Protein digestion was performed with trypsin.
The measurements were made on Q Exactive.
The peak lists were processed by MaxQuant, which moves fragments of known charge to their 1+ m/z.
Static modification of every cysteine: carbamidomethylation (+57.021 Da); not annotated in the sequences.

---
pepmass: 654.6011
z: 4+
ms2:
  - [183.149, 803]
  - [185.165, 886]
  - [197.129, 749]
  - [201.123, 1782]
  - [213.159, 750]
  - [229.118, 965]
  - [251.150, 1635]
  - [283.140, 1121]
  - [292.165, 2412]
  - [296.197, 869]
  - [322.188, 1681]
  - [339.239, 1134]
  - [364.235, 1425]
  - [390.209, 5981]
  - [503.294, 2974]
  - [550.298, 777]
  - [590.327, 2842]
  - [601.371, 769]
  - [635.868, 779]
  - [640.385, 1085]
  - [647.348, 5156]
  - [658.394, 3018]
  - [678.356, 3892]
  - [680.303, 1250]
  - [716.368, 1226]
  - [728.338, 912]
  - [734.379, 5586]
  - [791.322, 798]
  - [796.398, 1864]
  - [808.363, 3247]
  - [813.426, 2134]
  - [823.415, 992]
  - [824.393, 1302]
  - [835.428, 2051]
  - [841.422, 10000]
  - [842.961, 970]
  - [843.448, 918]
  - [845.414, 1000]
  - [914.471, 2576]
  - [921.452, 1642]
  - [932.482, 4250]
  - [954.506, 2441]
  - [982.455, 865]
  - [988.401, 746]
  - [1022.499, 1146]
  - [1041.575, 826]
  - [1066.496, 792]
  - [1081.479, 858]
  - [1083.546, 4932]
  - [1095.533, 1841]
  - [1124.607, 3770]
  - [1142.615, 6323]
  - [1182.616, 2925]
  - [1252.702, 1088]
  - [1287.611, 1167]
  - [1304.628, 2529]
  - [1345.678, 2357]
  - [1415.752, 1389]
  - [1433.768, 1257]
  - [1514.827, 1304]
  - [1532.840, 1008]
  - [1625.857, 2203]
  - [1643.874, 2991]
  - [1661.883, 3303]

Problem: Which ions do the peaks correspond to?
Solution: y3 at 390.209 | y4 at 503.294 | y5 at 590.327 | y6 at 647.348 | y7 at 734.379 | y8 at 835.428 | y9 at 932.482 | y11 at 1142.615 | y13 at 1433.768 | y14 at 1532.840 | y15 at 1661.883 | b3 at 364.235 | b5 at 550.298 | b6 at 678.356 | b7 at 841.422 | b8 at 954.506 | b9 at 1083.546 | b10 at 1182.616 | b11 at 1345.678 | y7-H2O at 716.368 | y9-H2O at 914.471 | y11-H2O at 1124.607 | y12-H2O at 1252.702 | y13-H2O at 1415.752 | y14-H2O at 1514.827 | y15-H2O at 1643.874 | b7-H2O at 823.415 | b7-NH3 at 824.393 | a7 at 813.426 | int SI at 201.123 | int EV at 229.118 | int LH at 251.150 | int YK at 292.165 | int KPL at 339.239

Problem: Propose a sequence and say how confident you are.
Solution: LLHGEQYLEVYKPLPTSGSITNR
Assignment confidence: 0.99

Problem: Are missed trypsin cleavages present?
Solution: Zero missed sites.